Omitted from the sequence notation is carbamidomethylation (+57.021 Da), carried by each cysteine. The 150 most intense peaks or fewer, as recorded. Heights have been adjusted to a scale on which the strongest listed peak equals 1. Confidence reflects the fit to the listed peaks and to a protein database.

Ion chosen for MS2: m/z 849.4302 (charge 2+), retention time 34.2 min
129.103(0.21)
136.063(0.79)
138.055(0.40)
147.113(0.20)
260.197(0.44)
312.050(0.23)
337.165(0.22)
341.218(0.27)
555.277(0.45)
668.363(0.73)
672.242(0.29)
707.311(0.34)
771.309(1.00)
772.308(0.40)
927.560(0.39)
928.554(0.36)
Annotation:
b7: 771.309
internal-PKDDVI: 668.363
internal-PKDDV: 555.277
y2: 260.197
b7 iso1: 772.308
b7-CH4SO: 707.311
b6: 672.242
y1-H2O: 129.103
y1: 147.113
Peptide call: SGM(ox)HQDVPKDDVIIK
How sure: 90%
Next best: n/a
PTMs: oxidation on M3
Molecular formula: C72H120N20O25S
Theoretical neutral mass: 1696.8454 Da
Precursor mass error: +0.3 ppm
Share of listed intensity explained: 60%
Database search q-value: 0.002
Precursor neutral mass: 1696.846 Da
Order not shown by the fragments: S1-D6, P8-I13

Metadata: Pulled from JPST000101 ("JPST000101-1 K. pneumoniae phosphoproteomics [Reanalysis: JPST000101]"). The biological material was derived from Klebsiella pneumoniae. Sample details: extract: phosphopeptide enrichment. The proteins were cleaved with trypsin. Mass spectrometer used: TripleTOF 5600.